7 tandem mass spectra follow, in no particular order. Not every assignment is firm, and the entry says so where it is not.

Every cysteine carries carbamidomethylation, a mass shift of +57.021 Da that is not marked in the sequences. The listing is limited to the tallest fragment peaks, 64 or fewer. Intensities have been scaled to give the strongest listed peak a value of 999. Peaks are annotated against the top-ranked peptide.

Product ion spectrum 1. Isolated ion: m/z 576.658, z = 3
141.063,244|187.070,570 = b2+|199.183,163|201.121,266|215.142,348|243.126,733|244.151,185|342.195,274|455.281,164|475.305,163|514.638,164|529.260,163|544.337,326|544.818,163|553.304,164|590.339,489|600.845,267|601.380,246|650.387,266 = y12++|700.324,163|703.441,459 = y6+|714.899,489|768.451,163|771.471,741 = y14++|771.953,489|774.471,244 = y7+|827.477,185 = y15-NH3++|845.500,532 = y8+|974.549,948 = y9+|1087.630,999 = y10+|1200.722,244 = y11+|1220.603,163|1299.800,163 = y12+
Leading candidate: GELEVLLEAAIDLSKK (very high)
PTMs: none
Calculated monoisotopic mass: 1726.9717 Da
Protein match: Ubiquitin carboxyl-terminal hydrolase 9X (USP9X, Q93008)
Observed mass: 1726.952 Da
Order not shown by the fragments: G1-E2, L3-E4, I11-K16

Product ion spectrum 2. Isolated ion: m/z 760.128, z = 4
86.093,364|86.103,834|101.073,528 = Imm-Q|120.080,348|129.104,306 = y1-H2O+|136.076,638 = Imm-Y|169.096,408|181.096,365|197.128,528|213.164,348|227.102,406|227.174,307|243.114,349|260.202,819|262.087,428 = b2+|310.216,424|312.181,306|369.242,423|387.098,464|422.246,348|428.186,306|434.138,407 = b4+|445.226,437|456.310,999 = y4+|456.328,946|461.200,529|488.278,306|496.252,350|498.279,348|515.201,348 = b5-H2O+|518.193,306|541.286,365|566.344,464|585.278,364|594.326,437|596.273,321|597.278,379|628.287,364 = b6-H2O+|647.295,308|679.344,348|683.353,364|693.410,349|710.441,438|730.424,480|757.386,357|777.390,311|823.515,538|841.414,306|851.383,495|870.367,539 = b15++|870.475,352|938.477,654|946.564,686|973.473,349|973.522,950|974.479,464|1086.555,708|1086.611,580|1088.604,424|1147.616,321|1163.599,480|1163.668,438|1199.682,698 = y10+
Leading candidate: TCGDVLDNLKGDCYQVLIEDCIPVLK (low)
Observed mass: 3036.483 Da

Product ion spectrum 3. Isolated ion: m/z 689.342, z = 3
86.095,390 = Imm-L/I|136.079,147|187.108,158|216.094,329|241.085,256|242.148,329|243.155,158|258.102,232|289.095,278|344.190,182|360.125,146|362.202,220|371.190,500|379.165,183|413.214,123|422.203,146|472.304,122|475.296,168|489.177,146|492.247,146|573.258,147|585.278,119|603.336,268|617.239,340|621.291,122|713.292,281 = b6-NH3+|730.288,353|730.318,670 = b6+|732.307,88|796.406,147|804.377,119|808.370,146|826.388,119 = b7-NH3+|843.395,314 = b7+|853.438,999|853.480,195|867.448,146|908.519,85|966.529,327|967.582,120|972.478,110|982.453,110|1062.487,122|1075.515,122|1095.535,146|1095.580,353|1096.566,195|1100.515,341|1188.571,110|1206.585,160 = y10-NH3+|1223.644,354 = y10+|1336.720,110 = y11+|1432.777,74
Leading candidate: LECQQALSHWLSNQVPR (low)
Observed mass: 2065.004 Da

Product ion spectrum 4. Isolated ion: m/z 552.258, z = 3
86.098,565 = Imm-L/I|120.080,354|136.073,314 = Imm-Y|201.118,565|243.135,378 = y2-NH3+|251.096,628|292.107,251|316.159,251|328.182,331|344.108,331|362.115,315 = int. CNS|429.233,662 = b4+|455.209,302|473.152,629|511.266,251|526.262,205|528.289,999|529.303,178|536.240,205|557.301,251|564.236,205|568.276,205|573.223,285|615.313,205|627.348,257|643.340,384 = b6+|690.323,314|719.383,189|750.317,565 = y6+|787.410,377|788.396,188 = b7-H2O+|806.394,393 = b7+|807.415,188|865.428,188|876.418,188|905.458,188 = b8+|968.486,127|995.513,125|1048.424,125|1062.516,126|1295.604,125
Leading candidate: VTDLVDYVCNSEQL (high)
PTMs: only the fixed ones
Calculated monoisotopic mass: 1653.7556 Da
Protein match: Remodeling and spacing factor 1 (RSF1, Q96T23)
Observed mass: 1653.752 Da
Order not shown by the fragments: V1-L4, V5-D6, C9-L14

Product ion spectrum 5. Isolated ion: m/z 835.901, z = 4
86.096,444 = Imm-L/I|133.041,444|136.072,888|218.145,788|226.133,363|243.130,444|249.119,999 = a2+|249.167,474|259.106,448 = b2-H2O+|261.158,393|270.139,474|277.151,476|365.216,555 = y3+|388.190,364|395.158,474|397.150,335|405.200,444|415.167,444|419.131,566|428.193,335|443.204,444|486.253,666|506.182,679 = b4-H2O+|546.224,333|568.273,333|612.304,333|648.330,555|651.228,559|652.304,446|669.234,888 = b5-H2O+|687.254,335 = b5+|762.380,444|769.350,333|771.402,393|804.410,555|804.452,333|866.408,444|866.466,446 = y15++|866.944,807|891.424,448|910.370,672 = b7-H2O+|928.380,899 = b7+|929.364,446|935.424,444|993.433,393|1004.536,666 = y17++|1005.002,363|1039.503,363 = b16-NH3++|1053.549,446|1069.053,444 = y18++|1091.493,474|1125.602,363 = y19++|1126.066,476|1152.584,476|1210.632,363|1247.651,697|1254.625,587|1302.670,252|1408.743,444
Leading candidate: EFCSYLQYLEYLSQNRPPPNAYELFAK (low)
Observed mass: 3339.575 Da

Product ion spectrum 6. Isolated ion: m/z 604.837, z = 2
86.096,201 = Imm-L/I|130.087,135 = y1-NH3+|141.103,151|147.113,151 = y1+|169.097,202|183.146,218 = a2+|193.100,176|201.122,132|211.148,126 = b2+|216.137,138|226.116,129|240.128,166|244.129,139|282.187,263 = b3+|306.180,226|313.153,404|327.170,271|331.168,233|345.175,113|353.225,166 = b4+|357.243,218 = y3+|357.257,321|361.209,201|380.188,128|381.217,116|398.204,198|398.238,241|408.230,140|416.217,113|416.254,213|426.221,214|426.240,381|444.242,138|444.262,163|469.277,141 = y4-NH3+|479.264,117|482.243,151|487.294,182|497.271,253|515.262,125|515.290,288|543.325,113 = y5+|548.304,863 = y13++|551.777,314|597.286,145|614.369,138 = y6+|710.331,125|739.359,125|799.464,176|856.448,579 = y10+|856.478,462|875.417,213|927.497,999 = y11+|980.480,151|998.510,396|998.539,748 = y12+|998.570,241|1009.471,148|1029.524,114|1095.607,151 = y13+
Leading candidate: LPAAGGGAAGEPLK (high)
PTMs: none
Calculated monoisotopic mass: 1207.6561 Da
Protein match: E3 ubiquitin-protein ligase TRIM71 (TRIM71, Q2Q1W2)
Observed mass: 1207.659 Da
Order not shown by the fragments: G5-A8, G10-E11, P12-L13

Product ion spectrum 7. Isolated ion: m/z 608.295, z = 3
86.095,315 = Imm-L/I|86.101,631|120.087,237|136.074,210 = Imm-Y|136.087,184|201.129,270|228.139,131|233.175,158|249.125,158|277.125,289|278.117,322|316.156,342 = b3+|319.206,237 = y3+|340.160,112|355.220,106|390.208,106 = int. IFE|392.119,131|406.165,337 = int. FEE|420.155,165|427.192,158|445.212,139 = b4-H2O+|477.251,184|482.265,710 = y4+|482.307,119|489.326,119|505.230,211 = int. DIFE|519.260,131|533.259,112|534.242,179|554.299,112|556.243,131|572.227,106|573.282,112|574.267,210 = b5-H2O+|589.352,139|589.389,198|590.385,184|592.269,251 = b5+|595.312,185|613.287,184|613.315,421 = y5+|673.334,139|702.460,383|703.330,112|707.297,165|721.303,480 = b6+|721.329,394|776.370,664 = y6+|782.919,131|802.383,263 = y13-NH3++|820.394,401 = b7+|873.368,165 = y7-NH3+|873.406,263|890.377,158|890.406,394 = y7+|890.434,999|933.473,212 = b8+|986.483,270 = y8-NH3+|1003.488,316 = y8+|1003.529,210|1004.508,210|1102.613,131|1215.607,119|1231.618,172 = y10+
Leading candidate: SDIFEEVLNYMYTAK (very high)
PTMs: none
Calculated monoisotopic mass: 1821.8495 Da
Protein match: Zinc finger and BTB domain-containing protein 14 (ZBTB14, O43829)
Observed mass: 1821.863 Da
Order not shown by the fragments: S1-I3, F4-E5, T13-K15

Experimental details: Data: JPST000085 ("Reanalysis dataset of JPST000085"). Organism of origin: Homo sapiens. Deep single-shot proteome profiling of a human induced pluripotent stem cell line using a two-meter monolithic silica C18 capillary column without prefractionation. There are no experimental groups; runs appear to be repeated analyses of three samples. iPSC (585A1) protein digest analysed without prefractionation on a 2-m monolithic silica C18 capillary column, TripleTOF 5600; searched with ProteinPilot, X!Tandem and Comet against UniProt/Swiss-Prot human, 1% FDR. The sample was digested using trypsin. The peptides were measured on TripleTOF 5600.